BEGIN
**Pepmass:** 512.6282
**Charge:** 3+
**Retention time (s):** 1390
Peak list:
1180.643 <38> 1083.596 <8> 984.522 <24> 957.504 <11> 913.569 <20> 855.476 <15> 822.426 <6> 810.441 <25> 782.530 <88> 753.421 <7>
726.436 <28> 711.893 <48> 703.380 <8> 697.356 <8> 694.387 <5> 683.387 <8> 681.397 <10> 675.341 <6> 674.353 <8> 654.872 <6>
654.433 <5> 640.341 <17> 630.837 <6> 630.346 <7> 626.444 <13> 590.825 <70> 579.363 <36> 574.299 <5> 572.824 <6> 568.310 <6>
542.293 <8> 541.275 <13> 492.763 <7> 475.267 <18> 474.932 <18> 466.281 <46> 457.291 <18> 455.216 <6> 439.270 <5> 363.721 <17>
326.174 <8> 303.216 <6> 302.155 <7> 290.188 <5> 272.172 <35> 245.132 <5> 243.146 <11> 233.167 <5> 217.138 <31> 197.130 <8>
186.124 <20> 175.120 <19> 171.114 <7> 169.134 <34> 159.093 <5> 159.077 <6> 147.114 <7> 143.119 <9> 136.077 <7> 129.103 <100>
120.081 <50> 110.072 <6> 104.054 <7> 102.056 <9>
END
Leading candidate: LGGKPVEEFLYKR, high, 99%
Formula: C72H114N18O19
Bond coverage: 12 of 12
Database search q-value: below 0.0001
Protein match: Phosphoesterase (C3Y92_02905, A0A4P6HIM3)
Location: 308-320
What each peak is: Imm-E 102.056 | Imm-F 120.081 | Imm-Y 136.077 | a_2 143.119 | int PV-CO 169.134 | b_2 171.114 | y_1 175.120 | int GK 186.124 | int PV 197.130 | int GGK 243.146 | y_4 2+ 290.188 | y_2 303.216 | int PVE 326.174 | y_5 2+ 363.721 | int PVEE 455.216 | y_3 466.281 | y_12 3+ 474.932 | y_12 3+ M+1 475.267 | y_7 2+ 492.763 | y_8 2+ 542.293 | y_4 579.363 | y_9 2+ 590.825 | y_10 2+ 654.872 | b_7 681.397 | y_11 2+ 683.387 | y_12-NH3 2+ 703.380 | y_12 2+ 711.893 | y_5 726.436 | b_8 810.441 | y_6 855.476 | b_9 957.504 | y_7 984.522 | y_8 1083.596 | y_9 1180.643

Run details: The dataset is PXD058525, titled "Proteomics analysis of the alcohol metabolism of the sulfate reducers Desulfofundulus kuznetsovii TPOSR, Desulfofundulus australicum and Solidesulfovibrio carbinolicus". Sample conditions: material: cells; genotype: wild type; treatment: electron donor: methanol; dose: 20 mM; medium: sulfate basal medium with cobalt and vitamin B12; time: mid-exponential phase. Protein digestion was performed with trypsin. The fragmentation method was HCD, and the measurements were made on Orbitrap Exploris 480.